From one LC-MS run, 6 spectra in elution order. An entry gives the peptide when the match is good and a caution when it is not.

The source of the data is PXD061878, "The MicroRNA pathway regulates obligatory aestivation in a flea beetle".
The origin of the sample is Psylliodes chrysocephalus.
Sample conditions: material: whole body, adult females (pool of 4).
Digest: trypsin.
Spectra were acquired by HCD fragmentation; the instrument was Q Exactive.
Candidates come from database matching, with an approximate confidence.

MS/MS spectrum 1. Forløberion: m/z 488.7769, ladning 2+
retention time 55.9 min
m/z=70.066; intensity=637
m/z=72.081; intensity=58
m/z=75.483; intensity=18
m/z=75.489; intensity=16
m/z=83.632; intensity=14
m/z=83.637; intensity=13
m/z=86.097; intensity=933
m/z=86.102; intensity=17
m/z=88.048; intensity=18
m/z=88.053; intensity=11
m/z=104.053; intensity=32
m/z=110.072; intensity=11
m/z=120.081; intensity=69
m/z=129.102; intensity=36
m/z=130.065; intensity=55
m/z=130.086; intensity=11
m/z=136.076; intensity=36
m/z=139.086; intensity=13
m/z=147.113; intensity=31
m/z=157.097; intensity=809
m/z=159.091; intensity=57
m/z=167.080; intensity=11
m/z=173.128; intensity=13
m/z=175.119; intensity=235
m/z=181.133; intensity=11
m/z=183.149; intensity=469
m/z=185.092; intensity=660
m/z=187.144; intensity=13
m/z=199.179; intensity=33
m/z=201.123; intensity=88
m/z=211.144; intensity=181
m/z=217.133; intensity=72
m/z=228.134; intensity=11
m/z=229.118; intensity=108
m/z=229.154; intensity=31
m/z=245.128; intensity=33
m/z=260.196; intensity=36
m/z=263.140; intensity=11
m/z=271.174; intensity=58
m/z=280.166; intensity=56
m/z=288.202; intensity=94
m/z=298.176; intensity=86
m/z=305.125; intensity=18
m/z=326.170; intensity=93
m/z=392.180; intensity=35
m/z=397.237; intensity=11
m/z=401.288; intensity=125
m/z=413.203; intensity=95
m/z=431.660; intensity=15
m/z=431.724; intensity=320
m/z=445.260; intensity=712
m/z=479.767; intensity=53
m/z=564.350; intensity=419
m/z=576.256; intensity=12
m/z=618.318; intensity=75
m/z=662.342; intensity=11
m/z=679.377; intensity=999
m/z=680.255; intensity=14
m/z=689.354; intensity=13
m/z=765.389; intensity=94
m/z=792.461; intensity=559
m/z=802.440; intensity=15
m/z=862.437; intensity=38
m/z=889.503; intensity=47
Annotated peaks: 175.119 y1 +R, 288.202 y2 +L, 401.288 y3 +L, 564.350 y4 +Y, 679.377 y5 +D, 792.461 y6 +I, 445.260 y7++ +P, 185.092 b2 +SP, 298.176 b3 +I, 413.203 b4 +D, 689.354 b6 +YL, 802.440 b7 +L, 271.174 y2-NH3, 167.080 b2-H2O, 280.166 b3-H2O, 157.097 a2, 479.767 precursor-H2O++, 183.149 int. PI-CO, 201.123 int. ID-CO, 211.144 int. PI, 229.118 int. ID, 326.170 int. PID, 392.180 int. IDY, 70.066 imm P, 86.097 imm L/I, 136.076 imm Y
Proposed sequence: SPIDYLLR, 99%
Protein match: Apolipophorin (PSYICH_LOCUS3168, A0A9P0CET2)
Cleavage: one end was not made by the enzyme

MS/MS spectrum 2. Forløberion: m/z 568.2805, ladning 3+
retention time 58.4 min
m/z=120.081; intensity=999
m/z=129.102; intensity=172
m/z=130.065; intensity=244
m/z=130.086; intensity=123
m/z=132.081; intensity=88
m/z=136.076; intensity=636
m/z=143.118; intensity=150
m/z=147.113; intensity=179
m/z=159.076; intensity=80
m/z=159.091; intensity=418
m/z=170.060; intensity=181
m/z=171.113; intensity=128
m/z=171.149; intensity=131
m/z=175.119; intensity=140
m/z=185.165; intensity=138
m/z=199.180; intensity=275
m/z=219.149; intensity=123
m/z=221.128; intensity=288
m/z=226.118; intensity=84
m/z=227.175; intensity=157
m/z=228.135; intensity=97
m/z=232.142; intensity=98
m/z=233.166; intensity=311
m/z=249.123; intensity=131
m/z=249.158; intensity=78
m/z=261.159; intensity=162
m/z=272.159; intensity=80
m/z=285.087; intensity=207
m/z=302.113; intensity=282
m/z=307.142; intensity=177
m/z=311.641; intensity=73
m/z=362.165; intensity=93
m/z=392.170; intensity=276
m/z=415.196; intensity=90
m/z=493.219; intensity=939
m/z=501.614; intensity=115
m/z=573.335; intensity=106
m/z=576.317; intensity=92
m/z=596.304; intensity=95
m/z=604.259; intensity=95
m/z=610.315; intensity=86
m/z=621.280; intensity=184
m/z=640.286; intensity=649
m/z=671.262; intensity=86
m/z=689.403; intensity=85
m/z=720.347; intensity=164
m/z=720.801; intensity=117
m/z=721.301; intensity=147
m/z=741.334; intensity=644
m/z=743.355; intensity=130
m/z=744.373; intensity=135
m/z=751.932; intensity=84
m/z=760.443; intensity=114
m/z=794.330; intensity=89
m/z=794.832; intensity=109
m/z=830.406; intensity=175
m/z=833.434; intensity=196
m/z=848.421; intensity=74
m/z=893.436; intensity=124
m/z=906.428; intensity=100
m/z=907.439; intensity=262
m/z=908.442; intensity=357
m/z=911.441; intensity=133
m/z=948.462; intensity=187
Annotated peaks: 175.119 y1 +R, 232.142 y2 +G, 392.170 y3 +C(cam), 493.219 y4 +T, 640.286 y5 +F, 741.334 y6 +T, 911.441 y8 +GL, 171.113 b2 +LG, 272.159 b3 +T, 848.421 b9, 311.641 y5-H2O++, 362.165 y6-H2O++, 893.436 y8-H2O, 610.315 b7-H2O, 830.406 b9-H2O, 143.118 a2, 159.076 int. GT, 221.128 int. TF-CO, 249.123 int. TF, 120.081 imm F, 136.076 imm Y
Proposed sequence: LGTGLEGYGLTFTC(cam)GR at M+1, 99%
Protein match: Mitochondrial enolase superfamily member 1 (PSYICH_LOCUS1405, A0A9P0G2T3)

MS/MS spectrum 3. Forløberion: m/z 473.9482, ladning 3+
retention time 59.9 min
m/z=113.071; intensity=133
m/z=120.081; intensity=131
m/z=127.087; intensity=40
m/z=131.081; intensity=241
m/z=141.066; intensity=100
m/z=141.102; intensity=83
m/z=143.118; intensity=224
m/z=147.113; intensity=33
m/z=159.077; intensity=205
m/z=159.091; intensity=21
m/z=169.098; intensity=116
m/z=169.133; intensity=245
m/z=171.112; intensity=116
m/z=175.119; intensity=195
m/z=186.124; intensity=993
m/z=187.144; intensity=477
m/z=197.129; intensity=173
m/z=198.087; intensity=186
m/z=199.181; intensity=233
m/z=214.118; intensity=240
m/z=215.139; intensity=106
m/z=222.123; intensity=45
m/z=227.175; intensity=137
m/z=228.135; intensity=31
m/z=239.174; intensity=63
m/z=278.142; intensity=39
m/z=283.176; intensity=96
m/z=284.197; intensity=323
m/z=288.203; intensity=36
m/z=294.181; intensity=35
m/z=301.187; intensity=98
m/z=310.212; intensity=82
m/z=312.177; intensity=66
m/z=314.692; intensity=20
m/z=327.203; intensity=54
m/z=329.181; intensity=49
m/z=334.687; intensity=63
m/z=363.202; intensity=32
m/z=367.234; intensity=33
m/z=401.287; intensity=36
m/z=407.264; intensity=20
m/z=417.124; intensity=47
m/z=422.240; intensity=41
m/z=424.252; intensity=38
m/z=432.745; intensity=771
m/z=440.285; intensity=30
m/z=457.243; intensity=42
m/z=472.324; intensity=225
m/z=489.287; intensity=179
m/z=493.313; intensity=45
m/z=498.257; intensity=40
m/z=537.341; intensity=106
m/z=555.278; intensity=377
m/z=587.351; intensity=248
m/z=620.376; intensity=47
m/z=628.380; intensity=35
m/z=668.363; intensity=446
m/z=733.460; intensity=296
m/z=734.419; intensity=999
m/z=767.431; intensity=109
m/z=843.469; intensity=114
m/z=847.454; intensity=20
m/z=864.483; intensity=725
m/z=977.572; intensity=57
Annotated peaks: 175.119 y1 +R, 312.177 y2 +H, 498.257 y3 +W, 555.278 y4 +G, 278.142 y4++, 668.363 y5 +L, 334.687 y5++, 767.431 y6 +V, 864.483 y7 +P, 432.745 y7++, 977.572 y8 +L, 489.287 y8++, 159.077 b2 +GT, 329.181 b4 +GI, 847.454 y7-NH3, 141.066 b2-H2O, 198.087 b3-H2O, 424.252 b5-H2O, 537.341 b6-H2O, 733.460 b8-H2O, 131.081 a2, 301.187 a4, 143.118 int. GI-CO, 169.133 int. PV-CO, 171.112 int. GI, 197.129 int. PV, 199.181 int. II-CO, 227.175 int. II, 284.197 int. GII, 310.212 int. LPV, 367.234 int. PVLG, 159.091 imm W
Proposed sequence: GTGIILPVLGWHR at M+1, 99%
Protein match: Cytochrome P450 (PSYICH_LOCUS15595, A0A9P0D715)

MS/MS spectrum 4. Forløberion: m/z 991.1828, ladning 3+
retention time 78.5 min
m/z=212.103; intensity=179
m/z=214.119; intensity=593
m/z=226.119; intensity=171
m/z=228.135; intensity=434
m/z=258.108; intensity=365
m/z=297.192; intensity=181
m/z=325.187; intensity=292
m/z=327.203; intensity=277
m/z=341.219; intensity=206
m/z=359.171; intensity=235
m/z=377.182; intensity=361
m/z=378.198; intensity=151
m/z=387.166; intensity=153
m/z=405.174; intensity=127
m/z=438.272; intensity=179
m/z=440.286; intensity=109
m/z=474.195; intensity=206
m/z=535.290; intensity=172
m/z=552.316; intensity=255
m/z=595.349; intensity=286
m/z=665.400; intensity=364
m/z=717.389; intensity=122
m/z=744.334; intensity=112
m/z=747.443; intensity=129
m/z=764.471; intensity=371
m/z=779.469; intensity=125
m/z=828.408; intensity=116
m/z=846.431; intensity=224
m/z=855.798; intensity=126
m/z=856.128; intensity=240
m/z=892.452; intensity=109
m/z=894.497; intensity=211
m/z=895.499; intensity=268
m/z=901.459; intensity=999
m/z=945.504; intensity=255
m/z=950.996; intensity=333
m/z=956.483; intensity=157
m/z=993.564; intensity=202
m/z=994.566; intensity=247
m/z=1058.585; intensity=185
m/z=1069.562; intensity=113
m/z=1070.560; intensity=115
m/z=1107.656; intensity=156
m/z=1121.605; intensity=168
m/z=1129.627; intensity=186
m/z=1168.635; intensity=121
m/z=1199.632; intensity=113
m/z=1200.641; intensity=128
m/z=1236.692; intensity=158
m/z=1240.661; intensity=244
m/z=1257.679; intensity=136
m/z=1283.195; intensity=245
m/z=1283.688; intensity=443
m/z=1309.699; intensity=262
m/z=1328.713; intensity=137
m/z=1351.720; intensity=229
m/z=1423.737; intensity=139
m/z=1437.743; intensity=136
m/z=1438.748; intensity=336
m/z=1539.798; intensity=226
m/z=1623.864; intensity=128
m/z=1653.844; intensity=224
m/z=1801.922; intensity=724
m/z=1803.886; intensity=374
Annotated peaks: 717.389 y6, 846.431 y7 +E, 945.504 y8 +V, 1058.585 y9 +L, 1129.627 y10 +A, 1200.641 y11 +A, 1257.679 y12 +G, 1328.713 y13 +A, 1801.922 y18, 901.459 y18++, 950.996 y19++ +V, 1283.195 y26++, 258.108 b3 +EAG, 405.174 b4 +F, 956.483 b10, 1069.562 b11 +I, 1168.635 b12 +V, 828.408 y7-H2O, 1240.661 y12-NH3, 892.452 y18-H2O++, 387.166 b4-H2O, 377.182 a4, 226.119 int. PAG, 228.135 int. AGV, 325.187 int. PAGV, 327.203 int. VLN, 341.219 int. LNI, 359.171 int. PGFG, 438.272 int. PAGVL, 440.286 int. VLNI, 474.195 int. PGFGD, 552.316 int. PAGVLN, 1070.560 b11 13C, 1283.688 y26++ 13C
Proposed sequence: EAGFPAGVLNIVPGFGDAGAALVENNKVDK at M+2, 60% or EAGFPAGVLN(deam)IVPGFGDAGAALVENNKVDK at M+1, 30%
The 1 Da shift has two readings: isotope or deamidation.
Protein match: Aldehyde dehydrogenase domain-containing protein (PSYICH_LOCUS13987, A0A9P0GJC4)

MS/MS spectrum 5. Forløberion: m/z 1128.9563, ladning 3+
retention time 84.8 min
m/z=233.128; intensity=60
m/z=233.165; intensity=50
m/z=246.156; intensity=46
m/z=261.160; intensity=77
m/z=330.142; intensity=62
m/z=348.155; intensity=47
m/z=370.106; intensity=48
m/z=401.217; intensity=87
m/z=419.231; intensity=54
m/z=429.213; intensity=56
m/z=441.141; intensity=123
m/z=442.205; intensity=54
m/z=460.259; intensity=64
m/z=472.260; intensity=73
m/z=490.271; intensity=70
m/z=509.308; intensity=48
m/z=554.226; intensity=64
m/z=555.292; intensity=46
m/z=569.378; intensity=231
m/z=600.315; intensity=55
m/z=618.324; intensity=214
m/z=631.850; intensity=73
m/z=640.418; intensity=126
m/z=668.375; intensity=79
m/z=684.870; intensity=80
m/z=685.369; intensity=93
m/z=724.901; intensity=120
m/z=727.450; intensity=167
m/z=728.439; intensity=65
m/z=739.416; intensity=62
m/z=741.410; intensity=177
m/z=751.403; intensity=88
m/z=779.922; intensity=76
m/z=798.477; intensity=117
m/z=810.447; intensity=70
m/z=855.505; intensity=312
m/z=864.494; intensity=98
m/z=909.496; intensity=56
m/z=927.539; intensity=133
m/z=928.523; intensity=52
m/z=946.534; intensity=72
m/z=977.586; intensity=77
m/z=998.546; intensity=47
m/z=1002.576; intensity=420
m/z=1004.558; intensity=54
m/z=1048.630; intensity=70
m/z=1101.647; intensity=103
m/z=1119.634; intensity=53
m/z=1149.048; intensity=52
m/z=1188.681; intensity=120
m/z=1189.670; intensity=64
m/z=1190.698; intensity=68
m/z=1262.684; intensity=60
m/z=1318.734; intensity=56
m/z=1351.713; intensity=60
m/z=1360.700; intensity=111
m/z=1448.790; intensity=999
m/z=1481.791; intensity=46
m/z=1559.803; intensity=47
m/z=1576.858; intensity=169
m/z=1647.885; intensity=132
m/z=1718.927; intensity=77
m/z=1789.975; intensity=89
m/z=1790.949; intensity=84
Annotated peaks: 246.156 y2 +AR, 569.378 y5 +PLL, 640.418 y6 +A, 727.450 y7 +S, 798.477 y8 +A, 855.505 y9 +G, 1002.576 y10 +F, 1101.647 y11 +V, 1188.681 y12 +S, 1448.790 y14 +PY, 724.901 y14++, 1576.858 y15 +Q, 1647.885 y16 +A, 1718.927 y17 +A, 1789.975 y18 +A, 261.160 b2 +FL, 460.259 b4 +AQ, 618.324 b6 +SA, 927.539 b9 +PLV, 1481.791 b14, 1559.803 y15-NH3, 779.922 y15-H2O++, 600.315 b6-H2O, 810.447 b8-H2O, 233.165 a2, 348.155 int. PYS, 442.205 int. AQNQ, 509.308 int. PLVAQ
Proposed sequence: FLAQSAPLVAQNQLIAAAQPYSVFGASAPLLAR at M+1, 99%
Protein match: Cuticle protein (PSYICH_LOCUS9883, A0A9P0GGE9)

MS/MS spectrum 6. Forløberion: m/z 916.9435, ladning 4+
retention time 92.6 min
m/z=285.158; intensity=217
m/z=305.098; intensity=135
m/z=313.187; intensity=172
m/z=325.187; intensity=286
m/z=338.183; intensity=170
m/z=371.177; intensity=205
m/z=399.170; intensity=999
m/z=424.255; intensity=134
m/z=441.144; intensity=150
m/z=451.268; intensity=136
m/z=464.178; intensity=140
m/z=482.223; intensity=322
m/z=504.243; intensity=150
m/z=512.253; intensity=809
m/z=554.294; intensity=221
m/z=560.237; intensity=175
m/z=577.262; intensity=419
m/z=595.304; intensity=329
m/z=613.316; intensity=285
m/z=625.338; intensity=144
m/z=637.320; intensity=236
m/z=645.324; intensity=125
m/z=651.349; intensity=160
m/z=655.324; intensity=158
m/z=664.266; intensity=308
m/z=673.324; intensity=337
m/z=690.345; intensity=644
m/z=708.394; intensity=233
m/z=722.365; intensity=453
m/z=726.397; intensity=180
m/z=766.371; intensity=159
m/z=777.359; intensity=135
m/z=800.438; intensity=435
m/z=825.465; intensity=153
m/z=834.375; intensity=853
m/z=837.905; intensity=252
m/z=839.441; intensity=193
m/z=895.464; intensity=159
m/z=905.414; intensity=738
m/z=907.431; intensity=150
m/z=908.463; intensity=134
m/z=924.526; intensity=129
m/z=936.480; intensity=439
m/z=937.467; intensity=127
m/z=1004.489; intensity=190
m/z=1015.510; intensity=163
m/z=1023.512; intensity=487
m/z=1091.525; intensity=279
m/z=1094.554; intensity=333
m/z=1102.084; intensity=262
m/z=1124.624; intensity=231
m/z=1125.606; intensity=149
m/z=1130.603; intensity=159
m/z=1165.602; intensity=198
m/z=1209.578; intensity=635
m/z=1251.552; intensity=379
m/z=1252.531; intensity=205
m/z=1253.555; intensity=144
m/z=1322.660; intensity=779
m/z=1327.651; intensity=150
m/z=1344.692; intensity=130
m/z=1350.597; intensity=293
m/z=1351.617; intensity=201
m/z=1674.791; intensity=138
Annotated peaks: 504.243 y4, 664.266 y5 +C(cam), 777.359 y6 +L, 834.375 y7 +G, 905.414 y8 +A, 1004.489 y9 +V, 1091.525 y10 +S, 1251.552 y11 +C(cam), 1350.597 y12 +V, 1674.791 y15 +PQV, 837.905 y15++, 577.262 b5, 690.345 b6 +I, 1015.510 b9 +PDL, 1344.692 b12 +IDT, 560.237 b5-NH3, 673.324 b6-NH3, 1327.651 b12-NH3, 325.187 int. PQV, 424.255 int. PQVV, 464.178 int. ADNY
Proposed sequence: IADNYIPDLIDTLASQMNPQVVC(cam)SVAGLC(cam)NNEK at M+2, 80% or IADNYIPDLIDTLASQMN(deam)PQVVC(cam)SVAGLC(cam)NNEK at M+1, 5%
The 1 Da shift has two readings: isotope or deamidation.
Protein match: Pulmonary surfactant-associated protein B (PSYICH_LOCUS5570, A0A9P0CT77)